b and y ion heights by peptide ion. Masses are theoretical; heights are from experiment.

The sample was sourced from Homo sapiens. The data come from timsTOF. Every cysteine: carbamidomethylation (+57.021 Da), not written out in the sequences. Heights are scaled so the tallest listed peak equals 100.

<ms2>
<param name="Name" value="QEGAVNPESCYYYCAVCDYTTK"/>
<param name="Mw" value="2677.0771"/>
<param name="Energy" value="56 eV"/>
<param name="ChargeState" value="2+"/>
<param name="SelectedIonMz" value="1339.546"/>
<mass_to_charge>349.208 485.235 599.278 627.298 787.329 825.374</mass_to_charge>
<I>49.0 46.9 54.1 23.5 100.0 44.9</I>
<ion>"y3" "b5" "b6" "y5" "y6" "b8"</ion>
</ms2>

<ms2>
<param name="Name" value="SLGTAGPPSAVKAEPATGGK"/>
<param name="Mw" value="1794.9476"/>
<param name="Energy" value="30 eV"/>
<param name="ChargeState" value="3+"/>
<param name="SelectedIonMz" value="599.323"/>
<mass_to_charge>201.123 533.798 569.317 633.838 659.336 682.364 683.870 768.407 796.918 1115.605 1266.669</mass_to_charge>
<I>68.9 46.6 75.0 54.3 100.0 60.4 76.7 60.4 74.1 29.3 21.6</I>
<ion>"b2" "b12^2" "b13^2" "b14^2" "y7" "b15^2" "y15^2" "b17^2" "b18^2" "y12" "b14"</ion>
</ms2>

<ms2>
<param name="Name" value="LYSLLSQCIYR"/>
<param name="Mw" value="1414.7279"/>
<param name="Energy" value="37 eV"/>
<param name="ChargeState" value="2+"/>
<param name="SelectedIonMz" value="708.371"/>
<mass_to_charge>277.155 338.182 364.187 451.266 477.271 611.297 677.387 739.356 805.445 826.388 939.472 965.476 1052.556 1139.588 1302.651</mass_to_charge>
<I>49.3 55.8 44.2 53.6 61.6 47.8 31.2 83.3 30.4 100.0 46.4 52.2 45.7 52.2 42.7</I>
<ion>"b2" "y2" "b3" "y3" "b4" "y4" "b6" "y5" "b7" "y6" "y7" "b8" "y8" "y9" "y10"</ion>
</ms2>

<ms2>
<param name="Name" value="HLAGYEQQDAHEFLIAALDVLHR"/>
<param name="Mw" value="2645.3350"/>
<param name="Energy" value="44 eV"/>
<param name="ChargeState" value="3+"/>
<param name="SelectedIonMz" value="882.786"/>
<mass_to_charge>251.150 322.187 464.220 524.330 542.272 557.252 625.781 671.315 690.302 752.441 763.837 767.430 799.373 820.379 823.478 876.921 894.516 912.439 947.958 988.521 1007.600 1042.459 1120.684 1163.085 1198.603 1255.145 1267.752 1396.795 1533.854</mass_to_charge>
<I>46.7 88.1 57.0 48.1 35.5 59.3 53.3 28.1 87.4 52.6 39.3 52.6 34.1 87.4 37.0 51.9 43.7 52.6 71.1 52.6 26.7 35.5 45.9 100.0 53.3 48.1 57.8 49.6 34.8</I>
<ion>"b2" "b3" "b8^2" "y4" "b5" "b10^2" "b11^2" "b6" "b12^2" "y6" "b13^2" "y13^2" "b7" "b14^2" "y7" "b15^2" "y8" "b16^2" "b17^2" "y17^2" "y9" "b9" "y10" "y20^2" "y21^2" "y22^2" "y11" "y12" "y13"</ion>
</ms2>